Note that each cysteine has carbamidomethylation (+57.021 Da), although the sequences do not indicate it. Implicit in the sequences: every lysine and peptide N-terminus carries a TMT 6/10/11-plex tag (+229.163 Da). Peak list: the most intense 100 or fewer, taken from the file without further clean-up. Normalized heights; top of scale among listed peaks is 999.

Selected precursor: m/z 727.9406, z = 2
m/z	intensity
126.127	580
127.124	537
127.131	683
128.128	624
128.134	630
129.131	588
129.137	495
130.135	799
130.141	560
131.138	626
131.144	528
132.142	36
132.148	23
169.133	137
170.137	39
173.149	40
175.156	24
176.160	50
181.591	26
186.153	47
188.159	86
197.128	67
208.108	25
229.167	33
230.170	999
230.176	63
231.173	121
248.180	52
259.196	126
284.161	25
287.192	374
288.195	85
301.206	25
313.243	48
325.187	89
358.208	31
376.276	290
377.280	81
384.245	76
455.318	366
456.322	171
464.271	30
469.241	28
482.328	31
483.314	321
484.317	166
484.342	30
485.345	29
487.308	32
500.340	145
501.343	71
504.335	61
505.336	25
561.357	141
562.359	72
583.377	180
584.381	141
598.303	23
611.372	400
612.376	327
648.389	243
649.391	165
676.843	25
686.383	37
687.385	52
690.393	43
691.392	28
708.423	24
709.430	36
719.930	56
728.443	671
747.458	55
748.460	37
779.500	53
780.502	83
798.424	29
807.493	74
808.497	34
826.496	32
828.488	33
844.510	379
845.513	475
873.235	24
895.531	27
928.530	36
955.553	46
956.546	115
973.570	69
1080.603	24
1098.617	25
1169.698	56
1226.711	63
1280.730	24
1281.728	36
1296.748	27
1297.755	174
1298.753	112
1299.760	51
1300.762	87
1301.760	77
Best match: GPVQPVSGQK [99%]
Elemental formula: C59[13C]8H113N15[15N]2O18 | Precursor error: +0.5 ppm | Intensity explained: 77% | Backbone bonds with an ion: 9 of 9 | Source protein: Tubulin polyglutamylase complex subunit 2 (Tpgs2, Q6AXS8) | Location: 265-274 | Organism: Rattus norvegicus | Precursor neutral mass: 1453.867 Da | Order not fixed by the main ion series: none
Fragment ions: reporter ion (126.127); reporter ion (127.124); reporter ion (127.131); reporter ion (128.128); reporter ion (128.134); reporter ion (129.131); reporter ion (129.137); reporter ion (130.135); reporter ion (130.141); reporter ion (131.138); reporter ion (131.144); reporter ion isotope (132.142); reporter ion isotope (132.148); intact tag (230.170); intact tag isotope (231.173); a1 (259.196); PVS internal (284.161); b1 (287.192); b1 isotope (288.195); PVQ internal (325.187); y1 (376.276); y1 isotope (377.280); b2 (384.245); a3 (455.318); a3 isotope (456.322); PVSGQ internal (469.241); b3 (483.314); b3 isotope (484.317); y2-NH3 (487.308); y2 (504.335); y2 isotope (505.336); y3 (561.357); y3 isotope (562.359); a4 (583.377); a4 isotope (584.381); b4 (611.372); b4 isotope (612.376); y4 (648.389); y4 isotope (649.391); b5 (708.423); y5 (747.458); y5 isotope (748.460); a6 (779.500); b6 (807.493); b6 isotope (808.497); y6-H2O (826.496); y6 (844.510)

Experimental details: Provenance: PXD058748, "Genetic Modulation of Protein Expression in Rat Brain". The sample originates from Rattus norvegicus. Experimental condition: material: whole brain. The peptides come from proteins digested with trypsin. The mass spectrometer used was Orbitrap Fusion, with HCD as the fragmentation method.